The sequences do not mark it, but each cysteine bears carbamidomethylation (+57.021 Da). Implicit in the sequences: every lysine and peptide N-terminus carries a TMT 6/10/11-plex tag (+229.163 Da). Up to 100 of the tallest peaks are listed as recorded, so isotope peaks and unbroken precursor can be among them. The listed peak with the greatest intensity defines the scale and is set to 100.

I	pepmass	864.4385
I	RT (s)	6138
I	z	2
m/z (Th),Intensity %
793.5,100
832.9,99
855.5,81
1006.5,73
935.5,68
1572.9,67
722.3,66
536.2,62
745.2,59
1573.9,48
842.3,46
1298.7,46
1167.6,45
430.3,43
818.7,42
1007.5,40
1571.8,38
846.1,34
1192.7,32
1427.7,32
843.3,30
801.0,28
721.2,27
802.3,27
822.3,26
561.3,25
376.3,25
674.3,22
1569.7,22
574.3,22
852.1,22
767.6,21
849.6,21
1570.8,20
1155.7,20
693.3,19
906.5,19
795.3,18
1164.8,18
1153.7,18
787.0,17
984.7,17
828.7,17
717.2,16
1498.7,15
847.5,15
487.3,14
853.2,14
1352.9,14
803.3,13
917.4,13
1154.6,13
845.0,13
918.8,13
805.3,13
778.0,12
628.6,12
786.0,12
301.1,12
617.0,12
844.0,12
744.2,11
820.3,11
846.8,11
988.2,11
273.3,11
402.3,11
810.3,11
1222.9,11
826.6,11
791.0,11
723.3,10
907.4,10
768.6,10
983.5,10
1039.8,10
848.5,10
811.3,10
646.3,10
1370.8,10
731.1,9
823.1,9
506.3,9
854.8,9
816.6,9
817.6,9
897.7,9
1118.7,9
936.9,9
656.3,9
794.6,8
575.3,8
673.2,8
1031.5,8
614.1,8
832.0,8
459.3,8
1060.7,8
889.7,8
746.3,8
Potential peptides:
1. AEMCTIAWCK | confident
Modified residues: only the fixed ones
Chemical formula: C69[13C]8H124N16[15N]2O20S3
Theoretical neutral mass: 1726.8611 Da
Explained intensity: 39%
Taxon: Paratrimastix pyriformis
Peptide ends: one end was not made by the enzyme
Residues whose order the peaks leave open: none
Ion assignments: y4 at 793.5; prec-H2O++ at 855.5; b7 at 1006.5; b6 at 935.5; y3 at 722.3; y2 at 536.2; y8 at 1298.7; y7 at 1167.6; b2 at 430.3; b8 at 1192.7; y9 at 1427.7; b4 at 721.2; b5 at 822.3; b3 at 561.3; y1 at 376.3; a4 at 693.3; y5 at 906.5; b6-H2O at 917.4; b1 at 301.1; a1 at 273.3; a2 at 402.3; y3 iso1 at 723.3; y5 iso1 at 907.4; y4 iso1 at 794.6

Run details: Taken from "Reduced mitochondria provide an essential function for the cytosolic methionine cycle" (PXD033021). Organism: Paratrimastix pyriformis. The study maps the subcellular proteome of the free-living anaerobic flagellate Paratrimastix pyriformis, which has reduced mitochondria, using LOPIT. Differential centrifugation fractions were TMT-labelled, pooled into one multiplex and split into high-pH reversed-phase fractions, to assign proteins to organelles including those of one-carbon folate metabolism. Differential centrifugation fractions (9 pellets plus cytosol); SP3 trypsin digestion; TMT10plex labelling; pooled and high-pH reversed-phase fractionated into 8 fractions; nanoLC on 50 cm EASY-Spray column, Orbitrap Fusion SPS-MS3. Experimental condition: material: cells; tmt channels: differential centrifugation subcellular fractions (LOPIT). The peptides result from digestion with trypsin. MS/MS on Orbitrap Fusion, fragmentation by CID. Fragment tolerance: 0.5 m/z.